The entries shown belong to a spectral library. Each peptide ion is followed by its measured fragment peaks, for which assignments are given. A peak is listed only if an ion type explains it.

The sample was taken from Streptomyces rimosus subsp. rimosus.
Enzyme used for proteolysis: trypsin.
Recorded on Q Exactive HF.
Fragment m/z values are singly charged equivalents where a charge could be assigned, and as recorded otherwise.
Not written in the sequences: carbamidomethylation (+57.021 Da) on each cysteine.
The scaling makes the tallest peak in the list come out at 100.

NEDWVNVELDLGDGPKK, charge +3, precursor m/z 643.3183
147.113 / 39 y(1)
159.092 / 72 imm W
216.098 / 41 a(2)
226.083 / 25 b(2)-H2O
244.093 / 39 b(2)
429.282 / 68 y(4)
601.332 / 52 y(6)
714.419 / 35 y(7)
829.441 / 93 y(8)
942.528 / 71 y(9)
1071.572 / 100 y(10)
1170.637 / 31 y(11)
1284.682 / 62 y(12)
ID confidence: high